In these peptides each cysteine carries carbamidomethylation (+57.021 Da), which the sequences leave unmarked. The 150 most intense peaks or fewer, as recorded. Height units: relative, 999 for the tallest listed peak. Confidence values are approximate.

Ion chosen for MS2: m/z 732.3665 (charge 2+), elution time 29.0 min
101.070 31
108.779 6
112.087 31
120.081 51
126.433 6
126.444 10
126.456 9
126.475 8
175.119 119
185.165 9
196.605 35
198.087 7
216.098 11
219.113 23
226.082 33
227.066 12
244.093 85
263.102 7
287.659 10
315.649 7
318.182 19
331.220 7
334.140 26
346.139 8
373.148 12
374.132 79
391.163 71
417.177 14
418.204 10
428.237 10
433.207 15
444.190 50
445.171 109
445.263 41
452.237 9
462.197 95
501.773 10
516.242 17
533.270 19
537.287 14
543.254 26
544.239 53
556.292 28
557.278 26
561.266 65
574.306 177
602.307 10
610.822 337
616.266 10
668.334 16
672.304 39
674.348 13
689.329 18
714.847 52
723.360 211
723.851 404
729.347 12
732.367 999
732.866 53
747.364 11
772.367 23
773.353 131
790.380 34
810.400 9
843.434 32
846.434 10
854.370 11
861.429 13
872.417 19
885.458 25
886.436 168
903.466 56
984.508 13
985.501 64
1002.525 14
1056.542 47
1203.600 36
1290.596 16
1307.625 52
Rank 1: QDFAVITDENRR (high, 99%)
Modified residues: none
Molecular formula: C61H98N20O22
Calculated monoisotopic mass: 1462.7165 Da
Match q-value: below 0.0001
Protein match: Cystathionine beta-synthase (SMACR_05178, A0A8S8ZNP7)
Observed mass: 1462.718 Da
Assigned peaks: 175.119 y1 | 331.220 y2 | 445.263 y3 | 574.306 y4 | 689.329 y5 | 790.380 y6 | 903.466 y7 | 452.237 y7²⁺ | 1002.525 y8 | 501.773 y8²⁺ | 537.287 y9²⁺ | 610.822 y10²⁺ | 668.334 y11²⁺ | 244.093 b2 | 391.163 b3 | 462.197 b4 | 561.266 b5 | 674.348 b6 | 428.237 y3-NH3 | 556.292 y4-H2O | 557.278 y4-NH3 | 672.304 y5-NH3 | 772.367 y6-H2O | 773.353 y6-NH3 | 885.458 y7-H2O | 886.436 y7-NH3 | 984.508 y8-H2O | 985.501 y8-NH3 | 1056.542 y9-NH3 | 1203.600 y10-NH3 | 602.307 y10-NH3²⁺ | 226.082 b2-H2O | 227.066 b2-NH3 | 373.148 b3-H2O | 374.132 b3-NH3 | 444.190 b4-H2O | 445.171 b4-NH3 | 543.254 b5-H2O | 544.239 b5-NH3 | 872.417 b8-H2O | 101.070 a1 | 216.098 a2 | 533.270 a5 | 723.360 precursor-H2O²⁺ | 723.851 precursor-NH3²⁺ | 732.367 precursor²⁺ | 219.113 int FA | 263.102 int DF | 318.182 int FAV | 334.140 int DFA | 433.207 int DFAV | 112.087 imm(R-NH3) | 120.081 imm(F) | 732.866 precursor²⁺+i

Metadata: The sample is from Sordaria macrospora. The sample was digested using trypsin.